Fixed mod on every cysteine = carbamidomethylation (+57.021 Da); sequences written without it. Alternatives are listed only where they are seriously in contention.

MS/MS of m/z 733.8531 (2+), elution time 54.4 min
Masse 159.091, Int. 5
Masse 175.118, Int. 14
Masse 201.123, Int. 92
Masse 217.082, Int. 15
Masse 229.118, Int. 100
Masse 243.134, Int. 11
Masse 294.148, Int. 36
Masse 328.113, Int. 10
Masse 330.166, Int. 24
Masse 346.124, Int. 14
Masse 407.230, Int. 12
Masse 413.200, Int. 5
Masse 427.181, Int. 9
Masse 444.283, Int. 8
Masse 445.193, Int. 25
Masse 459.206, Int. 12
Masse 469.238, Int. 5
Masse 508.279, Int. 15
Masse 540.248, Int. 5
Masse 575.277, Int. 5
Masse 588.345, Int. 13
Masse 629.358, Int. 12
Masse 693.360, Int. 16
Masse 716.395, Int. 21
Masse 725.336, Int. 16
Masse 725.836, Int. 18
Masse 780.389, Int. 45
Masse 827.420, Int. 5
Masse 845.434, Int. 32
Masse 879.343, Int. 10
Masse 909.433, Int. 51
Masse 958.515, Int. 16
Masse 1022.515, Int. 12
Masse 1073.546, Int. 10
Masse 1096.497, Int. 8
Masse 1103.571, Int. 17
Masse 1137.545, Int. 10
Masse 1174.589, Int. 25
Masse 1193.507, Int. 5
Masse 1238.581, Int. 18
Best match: VETDIESGQTIM[+15.9949]K 50%; else VETDLESGQTIM[+15.9949]K 50%
The I/L forms fit the peaks equally well.
Precursor neutral mass: 1465.692 Da
Explained peaks (best match): a2 (201.123), int TD (217.082), b2 (229.118), int IE (243.134), y2 (294.148), int ETD-H2O (328.113), b3 (330.166), int ETD (346.124), y3 (407.230), b4-H2O (427.181), y4-CH4SO (444.283), b4 (445.193), int ETDI (459.206), y4 (508.279), y6-CH4SO (629.358), y6 (693.360), y7-CH4SO (716.395), prec-NH3(2+) (725.336), prec-NH3(2+) M+1 (725.836), y7 (780.389), y8-CH4SO (845.434), y8 (909.433), y9-CH4SO (958.515), y9 (1022.515), y10-CH4SO (1073.546), y10 (1137.545), y11-CH4SO (1174.589), y11 (1238.581)

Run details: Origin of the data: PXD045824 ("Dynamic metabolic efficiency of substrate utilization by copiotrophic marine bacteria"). The study's record names Alteromonas macleodii and Ruegeria pomeroyi DSS-3. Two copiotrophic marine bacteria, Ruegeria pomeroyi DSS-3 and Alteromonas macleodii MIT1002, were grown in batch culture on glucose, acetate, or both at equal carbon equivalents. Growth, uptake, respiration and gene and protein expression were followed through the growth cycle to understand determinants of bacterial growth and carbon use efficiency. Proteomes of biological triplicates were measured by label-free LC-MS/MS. The sample: strain: DSS-3; material: cells; medium: acetate. Proteins were proteolysed with trypsin. Run on Orbitrap Fusion.